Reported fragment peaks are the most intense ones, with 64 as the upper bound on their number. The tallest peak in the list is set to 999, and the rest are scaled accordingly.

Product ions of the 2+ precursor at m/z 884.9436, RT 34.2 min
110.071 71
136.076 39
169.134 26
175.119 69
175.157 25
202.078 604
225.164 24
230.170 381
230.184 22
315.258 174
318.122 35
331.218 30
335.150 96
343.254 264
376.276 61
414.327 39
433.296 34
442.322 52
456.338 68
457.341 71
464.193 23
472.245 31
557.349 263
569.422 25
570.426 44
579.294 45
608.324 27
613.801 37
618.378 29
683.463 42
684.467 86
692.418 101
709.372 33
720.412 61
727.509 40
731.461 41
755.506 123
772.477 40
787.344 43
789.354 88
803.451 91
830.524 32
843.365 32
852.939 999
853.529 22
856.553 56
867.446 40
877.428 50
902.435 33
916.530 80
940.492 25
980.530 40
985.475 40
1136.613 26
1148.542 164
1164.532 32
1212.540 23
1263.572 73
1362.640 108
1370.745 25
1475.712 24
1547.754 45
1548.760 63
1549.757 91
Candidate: [TMT6plex]-IVDYM[Oxidation]LPVEEC[Carbamidomethyl]R
P(correct): 0.99
Mods: a TMT 6/10/11-plex tag on the N-terminus, oxidation on M5 and carbamidomethylation on C11; Theoretical neutral mass: 1767.8738 Da; Precursor error: -0.7 ppm; Explained intensity: 61%; Cleavage: one end was not made by the enzyme
Interpreted peaks: 136.076 imm. Y; 175.119 y(1); 230.170 cleaved tag; 315.258 a(1); 318.122 y(2)-17; 335.150 y(2); 343.254 b(1); 414.327 a(2); 442.322 b(2); 464.193 y(3); 557.349 b(3); 692.418 a(4); 720.412 b(4); 789.354 y(6); 803.451 b(5)-64; 852.939 parent-64^2; 867.446 b(5); 902.435 y(7); 916.530 b(6)-64; 980.530 b(6); 985.475 y(8)-64; 1148.542 y(9)-64; 1212.540 y(9); 1263.572 y(10)-64; 1362.640 y(11)-64; 1370.745 b(10)-64

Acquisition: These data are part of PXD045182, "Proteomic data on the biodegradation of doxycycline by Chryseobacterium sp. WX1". Sample origin: Chryseobacterium sp. P567. The sample: strain: WX1; material: cells; time: 24 h; medium: doxycycline degradation medium. The proteins were cleaved with trypsin. Run on Orbitrap Exploris 480, fragmented with HCD.